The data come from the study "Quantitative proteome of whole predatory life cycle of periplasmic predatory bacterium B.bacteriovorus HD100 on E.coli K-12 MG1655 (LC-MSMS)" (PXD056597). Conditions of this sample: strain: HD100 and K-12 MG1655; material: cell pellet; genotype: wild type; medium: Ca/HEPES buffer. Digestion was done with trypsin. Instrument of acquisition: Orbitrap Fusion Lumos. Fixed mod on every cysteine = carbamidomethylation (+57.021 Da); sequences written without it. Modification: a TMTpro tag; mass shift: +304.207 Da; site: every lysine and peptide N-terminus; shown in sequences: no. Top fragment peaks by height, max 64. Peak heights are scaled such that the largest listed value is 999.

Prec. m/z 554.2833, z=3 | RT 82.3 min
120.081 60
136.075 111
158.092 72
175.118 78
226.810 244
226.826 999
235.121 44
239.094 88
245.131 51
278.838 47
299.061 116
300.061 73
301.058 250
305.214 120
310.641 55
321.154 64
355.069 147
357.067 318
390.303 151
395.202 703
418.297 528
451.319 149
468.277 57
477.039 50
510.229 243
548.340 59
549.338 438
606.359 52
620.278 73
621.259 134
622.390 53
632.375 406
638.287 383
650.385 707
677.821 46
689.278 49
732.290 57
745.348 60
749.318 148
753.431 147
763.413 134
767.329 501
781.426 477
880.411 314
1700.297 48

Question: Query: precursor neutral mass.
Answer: Computed: 1659.828 Da. Method: (m/z − 1.00728) × 3.

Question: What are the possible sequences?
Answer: LMTMLEQDGYR
Posterior probability: 99%

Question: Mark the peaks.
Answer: 650.385 is b3, 395.202 is y3, 418.297 is b1, 767.329 is y6, 781.426 is b4, 549.338 is b2, 632.375 is b3-H2O, 638.287 is y5, 880.411 is y7, 510.229 is y4, 390.303 is a1, 749.318 is y6-H2O, 753.431 is a4, 621.259 is y5-NH3, 763.413 is b4-H2O, 305.214 is whole tag, 136.075 is imm. Y, 175.118 is y1, 620.278 is y5-H2O, 158.092 is y1-NH3, 321.154 is y2-NH3, 310.641 is y5-H2O(2+), 622.390 is a3, 245.131 is int(ML)